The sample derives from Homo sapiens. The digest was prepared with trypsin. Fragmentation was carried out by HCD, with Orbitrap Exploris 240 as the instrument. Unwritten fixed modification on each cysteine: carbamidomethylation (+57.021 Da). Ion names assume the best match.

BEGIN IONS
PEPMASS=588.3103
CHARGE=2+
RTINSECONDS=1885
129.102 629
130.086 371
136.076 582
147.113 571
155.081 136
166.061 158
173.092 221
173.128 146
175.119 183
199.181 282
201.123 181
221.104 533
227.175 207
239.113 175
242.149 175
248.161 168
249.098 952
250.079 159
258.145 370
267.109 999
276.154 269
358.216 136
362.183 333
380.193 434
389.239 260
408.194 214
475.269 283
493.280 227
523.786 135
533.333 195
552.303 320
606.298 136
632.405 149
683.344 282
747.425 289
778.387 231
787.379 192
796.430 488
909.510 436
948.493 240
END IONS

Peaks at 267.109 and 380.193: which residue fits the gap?
Spacing 113.084 -> leucine or isoleucine (L/I), residue mass 113.084.

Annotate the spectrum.
147.113: y1
276.154: y2
389.239: y3
552.303: y4
683.344: y5
796.430: y6
909.510: y7
523.786: y8++
267.109: b2
380.193: b3
493.280: b4
787.379: b6
129.102: y1-H2O
130.086: y1-NH3
258.145: y2-H2O
249.098: b2-H2O
362.183: b3-H2O
475.269: b4-H2O
239.113: a2
199.181: internal LL-CO
227.175: internal LL
358.216: internal LLM
408.194: internal LMY
136.076: immonium Y

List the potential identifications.
- EHLLMYLEK [0.99]

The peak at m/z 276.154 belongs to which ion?
m/z 276.154 is identified as y2, representing the last 2 residues (EK), charge 1+.